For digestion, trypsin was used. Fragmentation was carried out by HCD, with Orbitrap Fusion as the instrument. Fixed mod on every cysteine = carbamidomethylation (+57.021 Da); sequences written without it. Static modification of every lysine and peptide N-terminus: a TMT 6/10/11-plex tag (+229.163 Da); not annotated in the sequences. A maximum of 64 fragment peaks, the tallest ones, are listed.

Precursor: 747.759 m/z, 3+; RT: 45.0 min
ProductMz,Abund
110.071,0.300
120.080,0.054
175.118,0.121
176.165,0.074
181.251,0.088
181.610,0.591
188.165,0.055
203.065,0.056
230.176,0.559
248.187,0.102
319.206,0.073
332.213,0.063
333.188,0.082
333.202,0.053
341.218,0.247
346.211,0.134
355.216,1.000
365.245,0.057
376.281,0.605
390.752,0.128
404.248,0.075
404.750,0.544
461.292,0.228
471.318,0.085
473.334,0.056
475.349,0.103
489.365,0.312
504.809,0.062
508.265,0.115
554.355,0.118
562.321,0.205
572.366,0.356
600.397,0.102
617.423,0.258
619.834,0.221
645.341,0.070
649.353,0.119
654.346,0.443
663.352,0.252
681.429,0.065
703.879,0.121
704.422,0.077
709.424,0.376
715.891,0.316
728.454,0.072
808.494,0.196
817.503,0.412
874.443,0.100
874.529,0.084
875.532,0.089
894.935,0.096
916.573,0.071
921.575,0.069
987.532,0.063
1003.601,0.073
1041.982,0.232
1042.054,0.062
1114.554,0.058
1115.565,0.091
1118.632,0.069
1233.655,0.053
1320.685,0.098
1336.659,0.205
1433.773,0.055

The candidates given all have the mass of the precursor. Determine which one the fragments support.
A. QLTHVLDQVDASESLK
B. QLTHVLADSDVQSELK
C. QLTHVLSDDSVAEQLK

Option C, QLTHVLSDDSVAEQLK. Match counts for b and y ions: 12 for A, 12 for B and 22 for C.

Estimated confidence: near certain
Assignments: immonium H (110.071) | internal-SD (203.065) | b4-H2O++ (346.211) | b4++ (355.216) | y1 (376.281) | b5++ (404.750) | b6++ (461.292) | b2 (471.318) | y2 (489.365) | b7++ (504.809) | b3-H2O (554.355) | b8++ (562.321) | b3 (572.366) | y3-NH3 (600.397) | y3 (617.423) | b9++ (619.834) | b10-H2O++ (654.346) | b10++ (663.352) | a4 (681.429) | b11-H2O++ (703.879) | b4 (709.424) | y4-H2O (728.454) | b5 (808.494) | y5 (817.503) | y6 (916.573) | b6 (921.575) | y7 (1003.601) | y8 (1118.632) | y9 (1233.655) | y10 (1320.685) | y11 (1433.773)